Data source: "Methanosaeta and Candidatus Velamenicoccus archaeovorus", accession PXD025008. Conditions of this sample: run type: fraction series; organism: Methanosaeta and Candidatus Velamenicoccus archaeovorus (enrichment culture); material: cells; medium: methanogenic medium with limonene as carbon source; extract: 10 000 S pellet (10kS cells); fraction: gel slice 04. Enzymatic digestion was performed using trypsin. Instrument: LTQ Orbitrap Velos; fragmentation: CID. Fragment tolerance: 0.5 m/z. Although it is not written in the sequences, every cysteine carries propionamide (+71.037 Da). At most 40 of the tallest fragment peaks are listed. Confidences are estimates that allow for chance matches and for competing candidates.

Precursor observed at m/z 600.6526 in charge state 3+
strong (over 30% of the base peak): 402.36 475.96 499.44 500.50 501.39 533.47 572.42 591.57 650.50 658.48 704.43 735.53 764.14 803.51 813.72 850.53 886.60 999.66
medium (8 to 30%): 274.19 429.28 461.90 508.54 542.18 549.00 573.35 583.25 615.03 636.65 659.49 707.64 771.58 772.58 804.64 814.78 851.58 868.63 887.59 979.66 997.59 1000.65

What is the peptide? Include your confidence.
GHVPLAEVFDYANIVR, probability 0.99

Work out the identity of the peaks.
274.19: y2 | 402.36: b8++ | 475.96: b9++ | 499.44: y8++ | 501.39: y4 | 533.47: b10++ | 549.00: y9++ | 572.42: y5 | 573.35: y5 iso1 | 615.03: b11++ | 650.50: b12++ | 704.43: b7 | 707.64: b13++ | 735.53: y6 | 764.14: b14++ | 803.51: b8 or y14++ | 813.72: b15++ | 850.53: y7 | 851.58: y7 iso1 | 997.59: y8

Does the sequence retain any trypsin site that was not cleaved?
The peptide contains none.

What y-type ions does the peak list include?
y2, y4, y5, y6, y7, y8 and y9.